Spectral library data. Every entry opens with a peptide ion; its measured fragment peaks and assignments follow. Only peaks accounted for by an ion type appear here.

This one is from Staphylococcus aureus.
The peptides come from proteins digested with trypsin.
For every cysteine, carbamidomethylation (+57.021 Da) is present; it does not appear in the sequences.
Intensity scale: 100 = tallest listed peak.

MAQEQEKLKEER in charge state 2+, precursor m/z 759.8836
175.093	33	a2
175.120	40	y1
203.087	41	b2
258.108	33	internal-QE
304.162	100	y2
331.146	33	b3
433.205	55	y3
650.333	99	y10-17^2
658.841	65	y10^2
674.382	88	y5
694.366	94	y11^2
751.377	74	parent-17^2
802.476	94	y6
931.518	88	y7
1188.609	47	y9
Assignment confidence: high, 99%

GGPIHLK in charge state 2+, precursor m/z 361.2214
70.066	49	P immonium
84.081	19	K-17 immonium
86.097	19	L/I immonium
87.056	33	a2
110.072	13	H immonium
115.051	33	b2
127.087	12	internal-GP-28
129.103	22	y1-18
130.086	14	y1-17
147.113	29	y1
155.082	5	internal-GP
183.149	15	internal-PI-28
211.144	3	internal-PI
212.103	8	b3
223.155	3	internal-IH-28
242.187	3	y2-18
251.150	19	internal-IH
260.197	16	y2
295.690	3	y5-17^2
304.200	100	y5^2
332.711	29	y6^2
348.204	14	internal-PIH
364.234	5	internal-IHL
397.256	28	y3
434.252	4	a5
461.289	5	internal-PIHL
462.245	2	b5
510.340	16	y4
575.326	2	b6
607.396	12	y5
Assignment confidence: high, 99%

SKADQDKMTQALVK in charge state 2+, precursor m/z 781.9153
129.102	100	y1-18
130.086	30	y1-17
147.113	56	y1
198.124	11	b2-18
216.134	46	b2
228.171	11	y2-18
246.181	88	y2
269.161	17	b3-18
287.171	20	b3
359.264	26	y3
402.198	44	b4
430.302	23	y4
530.258	14	b5
558.260	10	b10-18^2
558.360	12	y5
567.267	12	b10^2
593.780	10	b11-18^2
602.786	46	b11^2
638.831	24	y11^2
650.321	16	b12-18^2
650.815	20	b12-17^2
659.322	74	b12^2
659.414	18	y6
674.351	94	y12^2
699.857	12	b13-18^2
708.863	58	b13^2
738.399	13	y13^2
772.910	45	parent-18^2
773.399	76	parent-17^2
904.423	16	b8
918.544	45	y8
1005.470	13	b9
1033.571	34	y9
1115.513	9	b10-18
1133.517	21	b10
1161.628	32	y10
1204.564	23	b11
1276.660	29	y11
1317.648	45	b12
1347.701	36	y12
1416.712	22	b13
Assignment confidence: high, 99%